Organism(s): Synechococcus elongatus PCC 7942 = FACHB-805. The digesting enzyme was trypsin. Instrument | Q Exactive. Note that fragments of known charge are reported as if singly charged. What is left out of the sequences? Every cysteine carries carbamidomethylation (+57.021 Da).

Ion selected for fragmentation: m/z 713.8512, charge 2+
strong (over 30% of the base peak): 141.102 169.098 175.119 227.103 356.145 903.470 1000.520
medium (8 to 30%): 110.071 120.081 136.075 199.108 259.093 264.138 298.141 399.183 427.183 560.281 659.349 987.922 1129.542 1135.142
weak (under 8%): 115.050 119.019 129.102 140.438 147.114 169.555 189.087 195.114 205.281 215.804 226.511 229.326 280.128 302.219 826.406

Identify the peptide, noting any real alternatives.
APEEPPFVNVGDR, probability 99%

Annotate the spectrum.
120.081 [imm(F)], 141.102 [a2], 169.098 [b2], 175.119 [y1], 195.114 [int(PP)], 199.108 [int(PE-CO)], 227.103 [int(PE)], 259.093 [int(EE)], 280.128 [b3-H2O], 298.141 [b3], 356.145 [int(PEE)], 427.183 [b4], 560.281 [y5], 659.349 [y6], 903.470 [y8], 1000.520 [y9]

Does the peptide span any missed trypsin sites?
No missed sites.